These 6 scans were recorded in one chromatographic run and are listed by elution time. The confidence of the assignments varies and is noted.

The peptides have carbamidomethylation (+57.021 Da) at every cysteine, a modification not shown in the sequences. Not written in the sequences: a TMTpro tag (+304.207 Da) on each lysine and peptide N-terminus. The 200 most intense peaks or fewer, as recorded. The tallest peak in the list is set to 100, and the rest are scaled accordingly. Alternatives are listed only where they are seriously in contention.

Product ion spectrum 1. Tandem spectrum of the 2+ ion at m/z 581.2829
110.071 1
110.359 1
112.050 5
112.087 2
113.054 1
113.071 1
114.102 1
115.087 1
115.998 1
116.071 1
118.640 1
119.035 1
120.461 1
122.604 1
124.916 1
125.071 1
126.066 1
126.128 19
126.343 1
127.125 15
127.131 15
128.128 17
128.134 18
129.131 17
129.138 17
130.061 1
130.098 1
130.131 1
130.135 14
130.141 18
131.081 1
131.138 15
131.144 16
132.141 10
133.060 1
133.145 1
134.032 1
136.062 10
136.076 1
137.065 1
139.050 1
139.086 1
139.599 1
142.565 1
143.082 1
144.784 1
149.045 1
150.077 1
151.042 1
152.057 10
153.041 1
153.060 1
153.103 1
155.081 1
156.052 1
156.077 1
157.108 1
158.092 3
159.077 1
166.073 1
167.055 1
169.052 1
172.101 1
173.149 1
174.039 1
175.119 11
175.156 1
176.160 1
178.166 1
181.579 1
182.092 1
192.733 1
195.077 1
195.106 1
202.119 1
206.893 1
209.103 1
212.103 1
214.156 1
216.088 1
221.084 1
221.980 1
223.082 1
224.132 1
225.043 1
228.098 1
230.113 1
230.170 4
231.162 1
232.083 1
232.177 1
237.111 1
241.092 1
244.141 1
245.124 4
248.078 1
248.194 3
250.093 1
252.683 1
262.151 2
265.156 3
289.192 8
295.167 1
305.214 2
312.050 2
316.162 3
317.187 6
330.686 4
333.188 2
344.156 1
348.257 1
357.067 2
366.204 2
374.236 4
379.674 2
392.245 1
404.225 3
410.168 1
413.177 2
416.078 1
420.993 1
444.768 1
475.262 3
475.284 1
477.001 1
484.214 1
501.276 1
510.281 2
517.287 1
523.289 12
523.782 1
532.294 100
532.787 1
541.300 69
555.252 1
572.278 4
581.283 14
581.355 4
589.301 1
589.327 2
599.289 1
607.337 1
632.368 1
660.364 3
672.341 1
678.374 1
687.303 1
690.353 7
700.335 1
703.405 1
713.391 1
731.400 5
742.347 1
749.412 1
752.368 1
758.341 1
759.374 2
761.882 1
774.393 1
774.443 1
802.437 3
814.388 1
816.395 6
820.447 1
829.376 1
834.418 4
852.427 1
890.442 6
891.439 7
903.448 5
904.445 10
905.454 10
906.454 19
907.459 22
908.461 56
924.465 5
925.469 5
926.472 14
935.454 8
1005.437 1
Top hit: S(ph)TNAAASR 99%
Monoisotopic mass: 1160.5512 Da; Precursor mass error: +0.1 ppm; Bonds covered: 7 of 7; Taxon: Mus musculus; Observed mass: 1160.551 Da
Ion assignments: 175.119 y1, 262.151 y2, 333.188 y3, 404.225 y4, 475.262 y5, 589.301 y6, 690.353 y7, 687.303 b3, 758.341 b4, 829.376 b5, 157.108 y1-H2O, 158.092 y1-NH3, 244.141 y2-H2O, 245.124 y2-NH3, 316.162 y3-NH3, 672.341 y7-H2O, 475.284 b2-H3PO4, 555.252 b2-H2O, 589.327 b3-H3PO4, 660.364 b4-H3PO4, 731.400 b5-H3PO4, 802.437 b6-H3PO4, 532.294 parent-H3PO4++, 572.278 parent-H2O++, 581.283 parent++, 212.103 internal-AAS-H2O, 230.113 internal-AAS, 112.087 immonium R-NH3, 305.214 tag ion, 126.128 reporter ion, 127.125 reporter ion, 127.131 reporter ion, 128.128 reporter ion, 128.134 reporter ion, 129.131 reporter ion, 129.138 reporter ion, 130.131 reporter ion, 130.135 reporter ion, 130.141 reporter ion, 131.138 reporter ion, 131.144 reporter ion, 132.141 reporter ion, 133.145 reporter ion

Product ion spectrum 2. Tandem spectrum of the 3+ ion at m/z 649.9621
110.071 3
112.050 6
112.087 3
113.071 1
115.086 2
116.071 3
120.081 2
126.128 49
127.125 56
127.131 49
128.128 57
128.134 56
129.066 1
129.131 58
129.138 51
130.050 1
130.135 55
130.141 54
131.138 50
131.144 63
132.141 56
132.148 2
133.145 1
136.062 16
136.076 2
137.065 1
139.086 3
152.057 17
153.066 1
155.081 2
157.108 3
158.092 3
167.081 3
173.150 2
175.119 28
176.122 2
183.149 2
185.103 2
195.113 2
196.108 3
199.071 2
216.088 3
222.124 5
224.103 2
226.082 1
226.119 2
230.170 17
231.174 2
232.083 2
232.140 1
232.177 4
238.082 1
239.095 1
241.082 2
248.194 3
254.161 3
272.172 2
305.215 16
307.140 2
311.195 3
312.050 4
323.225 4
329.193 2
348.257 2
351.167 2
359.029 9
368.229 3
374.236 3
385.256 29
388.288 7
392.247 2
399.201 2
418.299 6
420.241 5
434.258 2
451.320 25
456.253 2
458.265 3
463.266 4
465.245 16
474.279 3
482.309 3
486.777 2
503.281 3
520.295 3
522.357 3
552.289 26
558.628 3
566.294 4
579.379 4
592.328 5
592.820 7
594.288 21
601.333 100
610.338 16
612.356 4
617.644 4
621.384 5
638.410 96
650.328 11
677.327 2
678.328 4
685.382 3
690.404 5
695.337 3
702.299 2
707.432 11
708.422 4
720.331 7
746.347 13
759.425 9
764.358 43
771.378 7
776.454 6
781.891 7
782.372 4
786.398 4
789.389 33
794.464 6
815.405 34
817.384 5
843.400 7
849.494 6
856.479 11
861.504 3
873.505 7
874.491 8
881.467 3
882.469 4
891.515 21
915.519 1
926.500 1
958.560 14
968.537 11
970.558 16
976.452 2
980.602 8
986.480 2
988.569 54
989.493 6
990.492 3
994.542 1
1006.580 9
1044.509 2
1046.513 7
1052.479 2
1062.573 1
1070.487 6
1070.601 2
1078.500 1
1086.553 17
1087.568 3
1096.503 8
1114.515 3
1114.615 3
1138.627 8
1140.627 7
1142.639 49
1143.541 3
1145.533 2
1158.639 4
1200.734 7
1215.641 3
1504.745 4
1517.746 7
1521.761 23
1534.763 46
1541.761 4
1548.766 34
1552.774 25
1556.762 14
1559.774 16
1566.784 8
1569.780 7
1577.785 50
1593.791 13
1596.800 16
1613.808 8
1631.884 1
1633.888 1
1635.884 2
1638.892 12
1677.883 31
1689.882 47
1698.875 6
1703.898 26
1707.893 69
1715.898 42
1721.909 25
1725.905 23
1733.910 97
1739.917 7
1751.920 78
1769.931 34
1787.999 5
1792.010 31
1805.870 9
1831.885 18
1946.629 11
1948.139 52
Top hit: CETS(ph)PPSS(ph)PRPLR 85%; alternatively CETS(ph)PPS(ph)SPRPLR 5%; alternatively CET(ph)SPPSS(ph)PRPLR 5%
The site of the modification is ambiguous.
Monoisotopic mass: 1946.8647 Da; Precursor mass error: -0.1 ppm; Bonds covered: 8 of 12; Taxon: Mus musculus; Observed mass: 1946.864 Da
Ion assignments (best match): 175.119 y1, 385.256 y3, 638.410 y5, 989.493 y8, 1086.553 y9, 465.245 b1, 594.288 b2, 695.337 b3, 157.108 y1-H2O, 158.092 y1-NH3, 368.229 y3-NH3, 621.384 y5-NH3, 311.195 y5-NH3++, 707.432 y6-H3PO4, 794.464 y7-H3PO4, 891.515 y8-H3PO4, 988.569 y9-H3PO4, 677.327 b3-H2O, 764.358 b4-H3PO4, 566.294 a2, 112.087 immonium R-NH3, 305.215 tag ion, 126.128 reporter ion, 127.125 reporter ion, 127.131 reporter ion, 128.128 reporter ion, 128.134 reporter ion, 129.131 reporter ion, 129.138 reporter ion, 130.135 reporter ion, 130.141 reporter ion, 131.138 reporter ion, 131.144 reporter ion, 132.141 reporter ion, 132.148 reporter ion, 133.145 reporter ion, 176.122 y1 13C, 990.492 y8 13C

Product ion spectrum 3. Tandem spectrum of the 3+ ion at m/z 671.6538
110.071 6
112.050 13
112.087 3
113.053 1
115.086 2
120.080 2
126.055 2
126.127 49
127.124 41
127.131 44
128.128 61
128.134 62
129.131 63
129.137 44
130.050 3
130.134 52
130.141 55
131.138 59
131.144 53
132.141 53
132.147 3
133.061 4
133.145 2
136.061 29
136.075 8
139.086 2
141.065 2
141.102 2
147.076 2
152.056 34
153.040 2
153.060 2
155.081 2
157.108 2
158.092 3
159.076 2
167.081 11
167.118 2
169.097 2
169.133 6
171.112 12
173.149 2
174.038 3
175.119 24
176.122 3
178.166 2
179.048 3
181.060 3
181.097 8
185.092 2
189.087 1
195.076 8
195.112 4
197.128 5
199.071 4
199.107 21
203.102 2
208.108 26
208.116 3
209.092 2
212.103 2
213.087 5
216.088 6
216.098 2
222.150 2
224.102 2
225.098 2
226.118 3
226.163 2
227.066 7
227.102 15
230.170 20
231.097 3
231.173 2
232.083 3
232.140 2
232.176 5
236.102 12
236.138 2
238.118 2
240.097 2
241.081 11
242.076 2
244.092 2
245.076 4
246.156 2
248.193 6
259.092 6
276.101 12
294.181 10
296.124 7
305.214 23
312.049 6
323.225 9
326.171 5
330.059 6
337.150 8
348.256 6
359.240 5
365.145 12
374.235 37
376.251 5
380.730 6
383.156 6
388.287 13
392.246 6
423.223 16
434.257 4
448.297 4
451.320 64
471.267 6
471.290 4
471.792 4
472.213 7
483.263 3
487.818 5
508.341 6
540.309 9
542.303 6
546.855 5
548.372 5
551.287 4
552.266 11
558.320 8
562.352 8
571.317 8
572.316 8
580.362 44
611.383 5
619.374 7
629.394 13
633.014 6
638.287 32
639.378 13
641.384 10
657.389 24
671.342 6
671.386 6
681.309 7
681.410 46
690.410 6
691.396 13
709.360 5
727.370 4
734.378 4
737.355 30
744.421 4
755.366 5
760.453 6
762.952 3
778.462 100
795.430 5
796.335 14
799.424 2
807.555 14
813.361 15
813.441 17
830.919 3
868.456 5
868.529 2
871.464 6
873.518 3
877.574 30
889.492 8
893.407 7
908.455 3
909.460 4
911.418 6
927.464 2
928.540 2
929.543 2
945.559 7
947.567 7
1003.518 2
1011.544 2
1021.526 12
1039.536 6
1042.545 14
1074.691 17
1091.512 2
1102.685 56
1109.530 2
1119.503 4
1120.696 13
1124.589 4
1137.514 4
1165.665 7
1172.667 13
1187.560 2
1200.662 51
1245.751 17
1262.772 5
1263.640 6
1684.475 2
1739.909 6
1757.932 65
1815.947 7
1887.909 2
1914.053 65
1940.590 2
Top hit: S(ph)PSVSS(ph)PEPTEK 65%; alternatively S(ph)PSVS(ph)SPEPTEK 35%
The site of the modification is ambiguous.
Taxon: Mus musculus; Observed mass: 2011.940 Da
Ion assignments (best match): 451.320 y1, 226.163 y1++, 580.362 y2, 681.410 y3, 778.462 y4, 472.213 b1, 755.366 b4, 562.352 y2-H2O, 760.453 y4-H2O, 380.730 y4-H2O++, 889.492 y5-H2O, 471.290 b2-H3PO4, 558.320 b3-H3PO4, 638.287 b3-H2O, 657.389 b4-H3PO4, 737.355 b4-H2O, 744.421 b5-H3PO4, 911.418 b6-H3PO4, 1137.514 b8-H3PO4, 727.370 a4, 305.214 tag ion, 126.127 reporter ion, 127.124 reporter ion, 127.131 reporter ion, 128.128 reporter ion, 128.134 reporter ion, 129.131 reporter ion, 129.137 reporter ion, 130.134 reporter ion, 130.141 reporter ion, 131.138 reporter ion, 131.144 reporter ion, 132.141 reporter ion, 132.147 reporter ion, 133.145 reporter ion

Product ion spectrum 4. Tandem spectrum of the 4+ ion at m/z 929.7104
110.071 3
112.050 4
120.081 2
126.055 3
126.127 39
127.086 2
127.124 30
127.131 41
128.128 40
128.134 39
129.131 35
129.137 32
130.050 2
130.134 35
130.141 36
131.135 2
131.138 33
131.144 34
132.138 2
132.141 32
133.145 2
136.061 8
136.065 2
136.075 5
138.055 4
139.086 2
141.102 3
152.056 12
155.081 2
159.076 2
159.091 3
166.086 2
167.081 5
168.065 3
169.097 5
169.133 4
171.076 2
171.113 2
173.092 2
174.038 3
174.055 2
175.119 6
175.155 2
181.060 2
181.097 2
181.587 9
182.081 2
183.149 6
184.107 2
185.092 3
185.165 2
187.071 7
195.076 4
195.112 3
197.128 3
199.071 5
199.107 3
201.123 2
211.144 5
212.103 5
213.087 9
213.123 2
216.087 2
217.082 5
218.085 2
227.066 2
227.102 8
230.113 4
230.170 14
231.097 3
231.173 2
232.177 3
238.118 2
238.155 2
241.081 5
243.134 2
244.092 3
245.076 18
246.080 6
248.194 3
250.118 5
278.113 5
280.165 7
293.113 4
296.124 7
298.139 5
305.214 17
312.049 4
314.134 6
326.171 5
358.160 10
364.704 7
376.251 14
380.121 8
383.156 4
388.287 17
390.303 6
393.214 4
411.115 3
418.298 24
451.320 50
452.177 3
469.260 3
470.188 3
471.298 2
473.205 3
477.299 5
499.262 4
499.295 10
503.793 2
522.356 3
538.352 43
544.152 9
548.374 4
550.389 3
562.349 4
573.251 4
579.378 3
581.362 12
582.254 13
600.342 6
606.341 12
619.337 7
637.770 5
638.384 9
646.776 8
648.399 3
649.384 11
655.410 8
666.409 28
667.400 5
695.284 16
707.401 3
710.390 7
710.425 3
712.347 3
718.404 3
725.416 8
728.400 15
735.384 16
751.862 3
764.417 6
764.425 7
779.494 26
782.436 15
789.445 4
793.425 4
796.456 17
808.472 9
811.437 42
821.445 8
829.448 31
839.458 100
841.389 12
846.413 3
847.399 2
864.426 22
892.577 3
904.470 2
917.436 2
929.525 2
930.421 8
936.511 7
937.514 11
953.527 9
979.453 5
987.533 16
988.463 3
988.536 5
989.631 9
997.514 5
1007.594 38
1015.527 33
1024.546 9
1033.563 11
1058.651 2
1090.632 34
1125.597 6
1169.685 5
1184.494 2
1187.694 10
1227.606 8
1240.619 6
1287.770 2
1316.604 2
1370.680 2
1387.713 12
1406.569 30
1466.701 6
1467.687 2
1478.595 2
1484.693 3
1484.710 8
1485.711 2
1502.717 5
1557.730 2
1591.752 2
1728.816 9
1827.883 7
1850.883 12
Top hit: GHTQTWPDTSSPEVM(ox)QTQVES(ph)PLLQSK 90%; alternatively GHTQTWPDTSSPEVM(ox)QT(ph)QVESPLLQSK 10%
The site of the modification is ambiguous.
Monoisotopic mass: 3714.8098 Da; Precursor mass error: +0.7 ppm; Bonds covered: 15 of 26; Taxon: Mus musculus; Observed mass: 3714.812 Da
Ion assignments (best match): 451.320 y1, 538.352 y2, 666.409 y3, 779.494 y4, 892.577 y5, 989.631 y6, 499.295 b2, 600.342 b3, 728.400 b4, 364.704 b4++, 829.448 b5, 1015.527 b6, 1227.606 b8, 1502.717 b11, 751.862 b11++, 1728.816 b13, 1827.883 b14, 648.399 y3-H2O, 649.384 y3-NH3, 1058.651 y7-H3PO4, 1187.694 y8-H3PO4, 710.390 b4-H2O, 811.437 b5-H2O, 997.514 b6-H2O, 499.262 b6-H2O++, 1484.710 b11-H2O, 979.453 b15-NH3++, 471.298 a2, 987.533 a6, 296.124 internal-PDT-H2O, 314.134 internal-PDT, 326.171 internal-PEV, 473.205 internal-PEVM(ox), 110.071 immonium H, 159.091 immonium W, 305.214 tag ion, 126.127 reporter ion, 127.124 reporter ion, 127.131 reporter ion, 128.128 reporter ion, 128.134 reporter ion, 129.131 reporter ion, 129.137 reporter ion, 130.134 reporter ion, 130.141 reporter ion, 131.135 reporter ion, 131.138 reporter ion, 131.144 reporter ion, 132.138 reporter ion, 132.141 reporter ion, 133.145 reporter ion, 988.536 a6 13C, 1485.711 b11-H2O 13C

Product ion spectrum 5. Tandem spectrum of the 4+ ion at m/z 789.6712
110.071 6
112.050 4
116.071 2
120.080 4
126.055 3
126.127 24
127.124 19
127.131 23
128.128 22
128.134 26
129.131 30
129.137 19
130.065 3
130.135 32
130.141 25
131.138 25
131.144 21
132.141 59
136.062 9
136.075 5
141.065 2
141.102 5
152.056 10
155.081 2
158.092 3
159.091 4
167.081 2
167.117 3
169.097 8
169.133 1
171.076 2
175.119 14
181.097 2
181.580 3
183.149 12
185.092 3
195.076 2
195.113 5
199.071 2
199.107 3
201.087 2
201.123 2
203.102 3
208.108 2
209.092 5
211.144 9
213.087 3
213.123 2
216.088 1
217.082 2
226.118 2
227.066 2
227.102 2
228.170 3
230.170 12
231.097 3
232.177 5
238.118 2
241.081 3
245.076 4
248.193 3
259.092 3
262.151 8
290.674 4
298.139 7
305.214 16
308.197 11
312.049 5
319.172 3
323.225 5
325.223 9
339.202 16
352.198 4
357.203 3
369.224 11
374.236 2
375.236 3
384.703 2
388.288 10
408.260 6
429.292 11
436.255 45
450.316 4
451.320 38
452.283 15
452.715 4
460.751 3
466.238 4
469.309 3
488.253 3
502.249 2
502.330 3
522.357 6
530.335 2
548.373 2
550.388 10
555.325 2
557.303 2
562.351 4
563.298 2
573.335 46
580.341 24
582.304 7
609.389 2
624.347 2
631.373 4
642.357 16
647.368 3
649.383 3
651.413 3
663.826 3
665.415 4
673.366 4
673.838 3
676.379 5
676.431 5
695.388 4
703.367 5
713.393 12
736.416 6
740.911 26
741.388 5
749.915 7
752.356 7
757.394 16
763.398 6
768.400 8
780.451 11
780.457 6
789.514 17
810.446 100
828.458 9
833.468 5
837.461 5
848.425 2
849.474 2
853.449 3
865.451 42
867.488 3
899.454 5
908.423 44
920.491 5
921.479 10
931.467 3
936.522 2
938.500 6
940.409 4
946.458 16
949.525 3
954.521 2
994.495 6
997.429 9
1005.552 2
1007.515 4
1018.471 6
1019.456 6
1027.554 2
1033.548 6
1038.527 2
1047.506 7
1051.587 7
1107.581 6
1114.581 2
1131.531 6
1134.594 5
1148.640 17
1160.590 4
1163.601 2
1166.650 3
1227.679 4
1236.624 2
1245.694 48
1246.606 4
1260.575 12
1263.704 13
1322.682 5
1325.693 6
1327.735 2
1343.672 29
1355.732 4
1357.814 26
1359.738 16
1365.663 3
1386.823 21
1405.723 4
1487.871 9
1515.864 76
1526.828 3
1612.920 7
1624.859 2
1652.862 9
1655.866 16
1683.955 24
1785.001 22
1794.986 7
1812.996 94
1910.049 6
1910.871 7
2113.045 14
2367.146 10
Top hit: FQVTSSKEPAEPPLQPAS(ph)PTLSR 99%
Monoisotopic mass: 3154.6561 Da; Precursor mass error: -0.1 ppm; Bonds covered: 16 of 22; Taxon: Mus musculus; Observed mass: 3154.656 Da
Ion assignments: 175.119 y1, 262.151 y2, 375.236 y3, 573.335 y5, 908.423 y8, 1343.672 y12, 452.283 b1, 580.341 b2, 780.457 b4, 867.488 b5, 954.521 b6, 1386.823 b7, 1515.864 b8, 1612.920 b9, 1683.955 b10, 1812.996 b11, 1910.049 b12, 158.092 y1-NH3, 555.325 y5-H2O, 642.357 y6-H3PO4, 713.393 y7-H3PO4, 357.203 y7-H3PO4++, 810.446 y8-H3PO4, 938.500 y9-H3PO4, 1018.471 y9-H2O, 1019.456 y9-NH3, 1051.587 y10-H3PO4, 1148.640 y11-H3PO4, 1245.694 y12-H3PO4, 663.826 y12-NH3++, 849.474 b5-H2O, 833.468 b10-H2O++, 1794.986 b11-H2O, 651.413 a3, 1487.871 a8, 1785.001 a11, 141.102 internal-PA-CO, 167.117 internal-PP-CO, 169.097 internal-PA, 181.097 internal-PT-H2O, 183.149 internal-PL-CO, 195.113 internal-PP, 199.107 internal-PT, 201.087 internal-AE, 201.123 internal-VT, 209.092 internal-EP-H2O, 211.144 internal-PL, 226.118 internal-QP, 227.102 internal-EP, 298.139 internal-EPA, 308.197 internal-PPL, 339.202 internal-PLQ, 436.255 internal-PPLQ, 562.351 internal-KE, 631.373 internal-SKE-H2O, 649.383 internal-SKE, 736.416 internal-SSKE, 120.080 immonium F, 305.214 tag ion, 126.127 reporter ion, 127.124 reporter ion, 127.131 reporter ion, 128.128 reporter ion, 128.134 reporter ion, 129.131 reporter ion, 129.137 reporter ion, 130.135 reporter ion, 130.141 reporter ion, 131.138 reporter ion, 131.144 reporter ion, 132.141 reporter ion

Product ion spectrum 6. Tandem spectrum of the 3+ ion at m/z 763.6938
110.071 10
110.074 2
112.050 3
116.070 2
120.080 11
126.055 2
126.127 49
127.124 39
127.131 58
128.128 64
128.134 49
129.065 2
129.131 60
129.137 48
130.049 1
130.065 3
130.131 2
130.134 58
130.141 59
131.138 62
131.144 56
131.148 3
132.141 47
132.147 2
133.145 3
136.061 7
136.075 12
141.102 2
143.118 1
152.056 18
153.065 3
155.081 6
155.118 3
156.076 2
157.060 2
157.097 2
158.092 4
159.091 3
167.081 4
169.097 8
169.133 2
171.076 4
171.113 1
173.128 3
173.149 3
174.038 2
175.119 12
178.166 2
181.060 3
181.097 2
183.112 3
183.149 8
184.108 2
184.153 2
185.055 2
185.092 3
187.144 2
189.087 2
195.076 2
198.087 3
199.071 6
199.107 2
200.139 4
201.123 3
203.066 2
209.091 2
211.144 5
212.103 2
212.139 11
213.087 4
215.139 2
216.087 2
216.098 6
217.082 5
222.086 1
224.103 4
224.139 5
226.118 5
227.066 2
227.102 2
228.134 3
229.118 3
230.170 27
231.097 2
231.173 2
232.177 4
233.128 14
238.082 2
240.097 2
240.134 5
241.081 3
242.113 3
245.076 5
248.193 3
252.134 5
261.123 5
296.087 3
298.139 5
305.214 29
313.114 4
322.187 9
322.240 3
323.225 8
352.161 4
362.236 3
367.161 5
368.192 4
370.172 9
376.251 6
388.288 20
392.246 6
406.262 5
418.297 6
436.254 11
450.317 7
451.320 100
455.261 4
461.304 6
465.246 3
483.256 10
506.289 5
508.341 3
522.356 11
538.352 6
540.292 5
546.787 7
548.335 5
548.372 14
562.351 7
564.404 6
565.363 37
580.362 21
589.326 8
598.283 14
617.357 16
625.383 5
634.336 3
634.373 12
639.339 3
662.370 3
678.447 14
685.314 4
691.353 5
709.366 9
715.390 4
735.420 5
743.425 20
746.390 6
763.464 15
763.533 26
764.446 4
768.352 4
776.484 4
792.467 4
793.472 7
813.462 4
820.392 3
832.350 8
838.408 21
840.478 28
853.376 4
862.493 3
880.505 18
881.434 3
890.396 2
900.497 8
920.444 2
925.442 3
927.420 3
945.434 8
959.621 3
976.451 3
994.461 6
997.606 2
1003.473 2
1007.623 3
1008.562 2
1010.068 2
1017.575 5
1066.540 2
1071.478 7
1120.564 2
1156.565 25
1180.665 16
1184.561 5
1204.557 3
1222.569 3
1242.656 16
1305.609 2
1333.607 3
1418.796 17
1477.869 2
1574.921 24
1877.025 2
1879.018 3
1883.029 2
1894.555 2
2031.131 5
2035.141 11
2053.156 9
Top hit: MWSESS(ph)LDEPYEK 50%; alternatively MWSES(ph)SLDEPYEK 45%
The site of the modification is ambiguous.
Taxon: Mus musculus; Observed mass: 2288.060 Da
Ion assignments (best match): 451.320 y1, 580.362 y2, 743.425 y3, 840.478 y4, 927.420 y12++, 436.254 b1, 709.366 b3, 838.408 b4, 925.442 b5, 562.351 y2-H2O, 1066.540 y6-H2O, 691.353 b3-H2O, 820.392 b4-H2O, 994.461 b6-H3PO4, 1222.569 b8-H3PO4, 136.075 immonium Y, 159.091 immonium W, 305.214 tag ion, 126.127 reporter ion, 127.124 reporter ion, 127.131 reporter ion, 128.128 reporter ion, 128.134 reporter ion, 129.131 reporter ion, 129.137 reporter ion, 130.131 reporter ion, 130.134 reporter ion, 130.141 reporter ion, 131.138 reporter ion, 131.144 reporter ion, 131.148 reporter ion, 132.141 reporter ion, 132.147 reporter ion, 133.145 reporter ion

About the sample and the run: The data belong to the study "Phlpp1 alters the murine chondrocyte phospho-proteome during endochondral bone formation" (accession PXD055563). Species of origin: Mus musculus. Sample details: material: chondrocytes; extract: phosphopeptide enriched (Fe-NTA); fraction: 06. The protease here was trypsin. Instrument of acquisition: Orbitrap Fusion Lumos.